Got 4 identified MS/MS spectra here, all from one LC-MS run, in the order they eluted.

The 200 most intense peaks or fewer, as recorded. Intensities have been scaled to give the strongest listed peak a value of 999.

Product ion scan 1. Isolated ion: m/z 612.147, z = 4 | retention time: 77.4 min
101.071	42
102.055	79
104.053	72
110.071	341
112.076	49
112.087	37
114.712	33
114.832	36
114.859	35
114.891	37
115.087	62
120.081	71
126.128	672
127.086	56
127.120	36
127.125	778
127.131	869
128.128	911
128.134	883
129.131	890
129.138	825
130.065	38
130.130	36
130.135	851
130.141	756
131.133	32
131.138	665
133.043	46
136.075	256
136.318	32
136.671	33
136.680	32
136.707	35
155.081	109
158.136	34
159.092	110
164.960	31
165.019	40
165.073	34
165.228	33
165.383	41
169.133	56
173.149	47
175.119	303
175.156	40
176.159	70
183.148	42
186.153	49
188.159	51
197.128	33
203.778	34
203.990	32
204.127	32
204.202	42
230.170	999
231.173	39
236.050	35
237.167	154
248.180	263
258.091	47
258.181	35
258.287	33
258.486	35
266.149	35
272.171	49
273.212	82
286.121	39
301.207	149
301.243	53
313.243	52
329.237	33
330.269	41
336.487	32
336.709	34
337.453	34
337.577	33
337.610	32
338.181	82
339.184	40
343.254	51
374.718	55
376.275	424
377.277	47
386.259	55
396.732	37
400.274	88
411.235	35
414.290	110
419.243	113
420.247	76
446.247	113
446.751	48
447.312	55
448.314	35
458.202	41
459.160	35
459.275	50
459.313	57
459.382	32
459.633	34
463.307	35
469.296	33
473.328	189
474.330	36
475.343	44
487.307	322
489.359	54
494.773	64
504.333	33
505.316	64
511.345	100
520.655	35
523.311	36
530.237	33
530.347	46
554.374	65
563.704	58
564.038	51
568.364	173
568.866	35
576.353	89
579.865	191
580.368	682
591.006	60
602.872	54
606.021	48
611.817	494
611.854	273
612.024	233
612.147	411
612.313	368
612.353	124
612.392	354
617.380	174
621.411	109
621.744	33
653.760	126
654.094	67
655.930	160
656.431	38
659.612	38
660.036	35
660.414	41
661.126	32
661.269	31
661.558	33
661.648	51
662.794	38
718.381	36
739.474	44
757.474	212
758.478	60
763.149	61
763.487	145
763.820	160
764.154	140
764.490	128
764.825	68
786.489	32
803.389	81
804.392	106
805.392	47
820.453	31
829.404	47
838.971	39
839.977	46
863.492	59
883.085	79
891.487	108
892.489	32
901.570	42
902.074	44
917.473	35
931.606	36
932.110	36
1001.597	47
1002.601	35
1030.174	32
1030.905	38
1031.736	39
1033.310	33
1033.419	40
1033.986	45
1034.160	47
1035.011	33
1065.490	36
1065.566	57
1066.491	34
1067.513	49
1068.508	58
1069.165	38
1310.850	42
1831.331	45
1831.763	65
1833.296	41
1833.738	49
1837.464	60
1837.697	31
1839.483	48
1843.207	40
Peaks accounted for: 230.17 cleaved tag, 128.13 tag reporter, 129.13 tag reporter, 128.13 tag reporter, 127.13 tag reporter, 130.14 tag reporter, 129.14 tag reporter, 127.13 tag reporter, 130.14 tag reporter, 126.13 tag reporter, 131.14 tag reporter, 376.28 y1, 612.15 parent^4+, 487.31 b2, 757.47 y5, 568.36 b6^2+, 655.93 y8^2+, 653.76 y12^3+, 621.41 y11^3+, 883.09 y10^2+, 102.06 a1, 654.09 y12^3+ 13C, 758.48 y5 13C, 563.70 b9^3+, 459.31 a2, 564.04 b9^3+ 13C, 377.28 y1 13C, 475.34 y2, 101.07 Imm-Q, 1310.85 y8, 231.17 cleaved tag 13C, 656.43 y8^2+ 13C, 127.12 tag reporter, 130.13 tag reporter, 931.61 y11^2+, 932.11 y11^2+ 13C, 568.87 b6^2+ 13C, 621.74 y11^3+ 13C, 469.30 b2-H2O, 131.13 tag reporter
Sequences that fit:
- (ac)-SK(tmt)PPPK(tmt)PVK(tmt)PGQVK(tmt) [near certain]
Intensity explained: 50%

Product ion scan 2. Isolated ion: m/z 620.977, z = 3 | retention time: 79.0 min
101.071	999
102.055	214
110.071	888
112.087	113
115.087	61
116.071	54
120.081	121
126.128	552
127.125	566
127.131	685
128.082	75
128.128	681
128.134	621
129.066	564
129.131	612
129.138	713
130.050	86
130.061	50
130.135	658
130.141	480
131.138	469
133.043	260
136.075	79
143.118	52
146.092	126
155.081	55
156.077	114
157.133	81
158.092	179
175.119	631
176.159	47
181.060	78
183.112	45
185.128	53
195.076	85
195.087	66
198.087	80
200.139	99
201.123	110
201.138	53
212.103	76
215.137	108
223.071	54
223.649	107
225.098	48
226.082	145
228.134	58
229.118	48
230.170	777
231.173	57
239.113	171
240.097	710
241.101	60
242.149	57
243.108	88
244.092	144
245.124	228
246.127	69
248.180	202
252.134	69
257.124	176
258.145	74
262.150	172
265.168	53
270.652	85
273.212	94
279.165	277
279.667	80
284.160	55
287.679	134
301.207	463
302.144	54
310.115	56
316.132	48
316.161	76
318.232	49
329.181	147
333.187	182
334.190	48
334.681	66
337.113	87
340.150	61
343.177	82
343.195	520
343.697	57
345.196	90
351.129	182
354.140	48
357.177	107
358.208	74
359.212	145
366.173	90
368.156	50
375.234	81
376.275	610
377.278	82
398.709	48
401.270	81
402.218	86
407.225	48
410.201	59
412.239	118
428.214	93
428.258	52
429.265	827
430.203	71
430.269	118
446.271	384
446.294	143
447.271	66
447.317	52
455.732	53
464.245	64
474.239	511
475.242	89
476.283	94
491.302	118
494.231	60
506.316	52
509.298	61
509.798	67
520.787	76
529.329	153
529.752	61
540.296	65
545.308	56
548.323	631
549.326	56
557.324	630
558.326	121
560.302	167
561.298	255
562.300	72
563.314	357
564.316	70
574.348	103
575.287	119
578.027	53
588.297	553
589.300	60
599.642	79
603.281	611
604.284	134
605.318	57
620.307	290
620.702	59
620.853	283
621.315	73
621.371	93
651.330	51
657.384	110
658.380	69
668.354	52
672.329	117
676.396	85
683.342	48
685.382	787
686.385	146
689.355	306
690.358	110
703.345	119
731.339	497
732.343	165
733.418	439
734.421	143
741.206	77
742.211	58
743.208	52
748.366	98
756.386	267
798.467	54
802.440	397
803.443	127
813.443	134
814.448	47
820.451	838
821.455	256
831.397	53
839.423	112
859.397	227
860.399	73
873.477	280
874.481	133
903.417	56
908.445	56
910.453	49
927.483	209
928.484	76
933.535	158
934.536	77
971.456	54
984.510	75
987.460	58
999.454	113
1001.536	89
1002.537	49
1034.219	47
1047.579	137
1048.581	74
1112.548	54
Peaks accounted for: 110.07 Imm-H, 685.38 y4, 230.17 cleaved tag, 129.14 tag reporter, 127.13 tag reporter, 128.13 tag reporter, 130.14 tag reporter, 548.32 y3, 128.13 tag reporter, 129.13 tag reporter, 376.28 y1, 127.13 tag reporter, 588.30 b3, 126.13 tag reporter, 343.20 y4^2+, 130.14 tag reporter, 131.14 tag reporter, 756.39 b5, 133.04 Imm-C(cam), 560.30 a3, 686.39 y4 13C, 491.30 y2, 999.45 b7-CH4SO, 839.42 b6-CH4SO, 345.20 b1, 402.22 b2, 377.28 y1 13C, 599.64 parent-CH4SO^3+, 334.68 y4-NH3^2+, 589.30 b3 13C, 343.70 y4^2+ 13C, 231.17 cleaved tag 13C, 903.42 b6, 310.12 int. HGD, 549.33 y3 13C, 798.47 y5, 668.35 y4-NH3, 316.13 int. PAM(ox)
Sequences that fit:
- (tmt)-DGWPAM(ox)C(cam)IHGDK(tmt) [very likely]
Intensity explained: 36%
Likely interfering peptide: (tmt)-AQQQQNLSGLSTLSR (3+), giving 175.12 y1, 262.15 y2, 375.23 y3, 429.27 b2, 476.28 y4, 557.32 b3, 563.31 y5, 676.40 y6, 733.42 y7, 813.44 b5, 820.45 y8, 927.48 b6, 933.54 y9, 1047.58 y10

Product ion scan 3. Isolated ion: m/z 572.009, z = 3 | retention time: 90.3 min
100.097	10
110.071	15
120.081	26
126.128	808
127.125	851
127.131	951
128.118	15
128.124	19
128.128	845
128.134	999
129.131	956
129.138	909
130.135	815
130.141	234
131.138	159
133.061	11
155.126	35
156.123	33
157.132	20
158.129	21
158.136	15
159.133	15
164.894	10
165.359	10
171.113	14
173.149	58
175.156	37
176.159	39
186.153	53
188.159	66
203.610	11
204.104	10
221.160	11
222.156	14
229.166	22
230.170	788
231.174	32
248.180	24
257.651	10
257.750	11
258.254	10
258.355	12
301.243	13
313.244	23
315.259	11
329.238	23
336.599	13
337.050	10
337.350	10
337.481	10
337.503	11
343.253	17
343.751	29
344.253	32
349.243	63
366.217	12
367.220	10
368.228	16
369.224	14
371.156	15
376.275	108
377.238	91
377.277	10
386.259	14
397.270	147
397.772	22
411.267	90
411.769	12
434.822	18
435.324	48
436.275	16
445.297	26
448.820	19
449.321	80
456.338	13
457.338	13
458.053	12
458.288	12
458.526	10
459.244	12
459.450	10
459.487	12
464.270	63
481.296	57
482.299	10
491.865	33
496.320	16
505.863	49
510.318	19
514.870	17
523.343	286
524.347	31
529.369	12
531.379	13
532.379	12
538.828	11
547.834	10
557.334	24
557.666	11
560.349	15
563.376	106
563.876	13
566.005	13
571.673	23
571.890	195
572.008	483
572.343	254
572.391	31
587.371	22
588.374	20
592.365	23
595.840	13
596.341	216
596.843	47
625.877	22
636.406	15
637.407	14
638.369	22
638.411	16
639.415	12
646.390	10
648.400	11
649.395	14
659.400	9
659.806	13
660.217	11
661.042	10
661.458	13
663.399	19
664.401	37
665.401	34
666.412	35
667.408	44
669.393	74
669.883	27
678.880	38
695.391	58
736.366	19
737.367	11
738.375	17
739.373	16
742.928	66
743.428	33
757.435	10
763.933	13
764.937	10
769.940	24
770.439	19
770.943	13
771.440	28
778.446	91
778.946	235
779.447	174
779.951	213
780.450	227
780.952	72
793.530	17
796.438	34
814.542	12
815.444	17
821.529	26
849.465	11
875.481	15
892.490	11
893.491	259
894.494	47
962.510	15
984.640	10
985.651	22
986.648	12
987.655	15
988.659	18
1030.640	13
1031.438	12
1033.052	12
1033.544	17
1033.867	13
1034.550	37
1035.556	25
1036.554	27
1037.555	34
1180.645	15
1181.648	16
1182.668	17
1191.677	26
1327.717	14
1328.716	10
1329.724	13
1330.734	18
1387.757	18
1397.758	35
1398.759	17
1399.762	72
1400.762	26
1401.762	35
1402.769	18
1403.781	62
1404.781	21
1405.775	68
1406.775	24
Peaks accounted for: 128.13 tag reporter, 129.13 tag reporter, 127.13 tag reporter, 129.14 tag reporter, 127.13 tag reporter, 128.13 tag reporter, 130.14 tag reporter, 126.13 tag reporter, 230.17 cleaved tag, 572.01 parent^3+, 523.34 y2, 893.49 y6, 572.34 parent^3+ 13C, 130.14 tag reporter, 596.34 b7^2+, 131.14 tag reporter, 376.28 y1, 377.24 b1, 411.27 b3^2+, 669.39 y8^2+, 349.24 a1, 464.27 b2, 695.39 y4, 894.49 y6 13C, 596.84 b7^2+ 13C, 796.44 y5, 231.17 cleaved tag 13C, 524.35 y2 13C, 1191.68 b7, 821.53 b3, 120.08 Imm-F, 638.37 y3, 625.88 y7^2+, 128.12 tag reporter, 510.32 b5^2+, 793.53 a3, 436.28 a2, 371.16 int. PTGD, 875.48 y6-H2O, 566.01 parent-H2O^3+, 411.77 b3^2+ 13C, 538.83 b6^2+, 377.28 y1 13C
Sequences that fit:
- (tmt)-FSK(tmt)PTGDFK(tmt) [near certain]
Intensity explained: 70%

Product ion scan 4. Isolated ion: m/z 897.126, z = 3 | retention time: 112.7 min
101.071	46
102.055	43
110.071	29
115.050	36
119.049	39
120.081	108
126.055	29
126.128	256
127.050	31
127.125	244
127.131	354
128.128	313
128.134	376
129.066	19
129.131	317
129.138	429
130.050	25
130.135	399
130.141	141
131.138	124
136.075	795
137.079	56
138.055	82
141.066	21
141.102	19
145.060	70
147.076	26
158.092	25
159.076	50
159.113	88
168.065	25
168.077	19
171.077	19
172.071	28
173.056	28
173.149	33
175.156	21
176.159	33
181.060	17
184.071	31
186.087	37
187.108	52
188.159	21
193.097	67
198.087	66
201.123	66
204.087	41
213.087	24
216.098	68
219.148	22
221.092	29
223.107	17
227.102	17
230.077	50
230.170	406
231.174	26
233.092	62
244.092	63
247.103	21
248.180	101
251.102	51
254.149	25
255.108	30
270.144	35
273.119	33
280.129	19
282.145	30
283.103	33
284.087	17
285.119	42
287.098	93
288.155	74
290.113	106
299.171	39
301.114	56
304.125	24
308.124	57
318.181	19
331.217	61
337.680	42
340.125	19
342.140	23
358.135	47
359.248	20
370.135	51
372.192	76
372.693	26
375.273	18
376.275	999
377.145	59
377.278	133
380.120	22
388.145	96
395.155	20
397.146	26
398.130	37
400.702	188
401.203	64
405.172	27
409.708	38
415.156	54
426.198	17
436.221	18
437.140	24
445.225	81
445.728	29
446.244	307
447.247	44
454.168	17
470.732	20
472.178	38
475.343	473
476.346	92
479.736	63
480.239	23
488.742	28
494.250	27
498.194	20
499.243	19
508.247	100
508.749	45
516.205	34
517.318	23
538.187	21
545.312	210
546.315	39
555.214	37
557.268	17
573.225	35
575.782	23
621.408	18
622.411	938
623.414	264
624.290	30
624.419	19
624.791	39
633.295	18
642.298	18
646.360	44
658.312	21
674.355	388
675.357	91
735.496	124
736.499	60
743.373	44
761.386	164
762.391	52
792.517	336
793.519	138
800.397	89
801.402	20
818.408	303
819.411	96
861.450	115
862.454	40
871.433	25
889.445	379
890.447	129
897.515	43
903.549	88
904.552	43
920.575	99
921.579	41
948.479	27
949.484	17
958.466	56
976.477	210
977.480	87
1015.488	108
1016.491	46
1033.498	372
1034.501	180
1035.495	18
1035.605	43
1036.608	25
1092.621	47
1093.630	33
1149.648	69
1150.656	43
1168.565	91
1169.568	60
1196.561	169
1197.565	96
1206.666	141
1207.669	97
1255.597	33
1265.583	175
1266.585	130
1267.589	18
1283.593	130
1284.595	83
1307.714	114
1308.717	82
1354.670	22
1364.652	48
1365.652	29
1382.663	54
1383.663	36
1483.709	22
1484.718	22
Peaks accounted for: 376.28 y1, 622.41 y3, 136.08 Imm-Y, 475.34 y2, 129.14 tag reporter, 230.17 cleaved tag, 130.14 tag reporter, 674.36 b4, 889.45 b7, 128.13 tag reporter, 1033.50 b9, 127.13 tag reporter, 792.52 y5, 129.13 tag reporter, 128.13 tag reporter, 446.24 b2, 818.41 b6, 623.41 y3 13C, 126.13 tag reporter, 127.13 tag reporter, 976.48 b8, 545.31 b3, 1034.50 b9 13C, 1265.58 b11-H2O, 1196.56 b10, 761.39 b5, 130.14 tag reporter, 1206.67 y10, 793.52 y5 13C, 377.28 y1 13C, 1283.59 b11, 1266.59 b11-H2O 13C, 890.45 b7 13C, 735.50 y4, 131.14 tag reporter, 861.45 a7, 1307.71 y11, 1015.49 b9-H2O, 120.08 Imm-F, 290.11 int. SGY-H2O, 920.58 y6, 1207.67 y10 13C, 1197.57 b10 13C, 819.41 b6 13C, 287.10 int. GGGD, 476.35 y2 13C, 675.36 b4 13C, 1168.57 a10, 800.40 b6-H2O, 159.11 int. SV-CO, 903.55 y6-NH3, 977.48 b8 13C, 1284.60 b11 13C, 1308.72 y11 13C, 288.16 int. SVT, 145.06 int. SG, 1149.65 y9, 216.10 int. SGA, 193.10 int. GY-CO, 198.09 int. SGA-H2O, 201.12 int. VT, 244.09 int. DQ, 233.09 int. YS-H2O, 331.22 b1, 1169.57 a10 13C, 736.50 y4 13C, 308.12 int. SGY, 137.08 Imm-Y 13C, 301.11 int. GDQ, 958.47 b8-H2O, 1382.66 b12, 762.39 b5 13C, 187.11 int. SV, 251.10 int. YS, 159.08 int. AS, 230.08 int. GGD, 1364.65 b12-H2O, 1092.62 y8, 358.14 int. GGDQ, 1016.49 b9-H2O 13C, 101.07 Imm-Q, 743.37 b5-H2O, 646.36 a4, 447.25 b2 13C, 1035.61 y7, 1150.66 y9 13C, 102.06 Imm-E, 904.55 y6-NH3 13C, 921.58 y6 13C, 862.45 a7 13C, 546.32 b3 13C, 299.17 int. QGI, 186.09 int. QG, 1383.66 b12 13C, 115.05 int. GG, 270.14 int. SVT-H2O, 1255.60 a11, 1093.63 y8 13C, 273.12 int. GASG, 127.05 int. SG-H2O, 1365.65 b12-H2O 13C, 221.09 int. GY, 172.07 int. GGG, 173.06 int. GD, 948.48 a8, 231.17 cleaved tag 13C, 871.43 b7-H2O, 158.09 int. QG-CO, 1036.61 y7 13C, 517.32 a3, 1483.71 b13, 1484.72 b13 13C, 1354.67 a12, 141.07 int. AS-H2O, 359.25 y1-NH3, 395.16 int. SGYS, 801.40 b6-H2O 13C, 129.07 int. GA, 624.42 y3 13C2, 318.18 int. GIF, 1267.59 b11-H2O 13C2, 949.48 a8 13C, 223.11 int. YS-CO
Sequences that fit:
- (tmt)-TDVESGASGYSVTGGGDQGIFVK(tmt) [near certain]
Intensity explained: 85%

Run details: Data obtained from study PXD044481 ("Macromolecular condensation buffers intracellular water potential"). Source organism: Mus musculus. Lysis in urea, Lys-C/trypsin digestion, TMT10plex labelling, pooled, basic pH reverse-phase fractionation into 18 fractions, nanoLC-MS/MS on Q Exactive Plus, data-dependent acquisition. Experimental condition: material: primary lung fibroblasts; tmt channels: control, hypoosmotic, hyperosmotic, low temperature, high temperature (duplicates) mixed in one run. The digest was prepared with trypsin. Peptide fragmentation: HCD.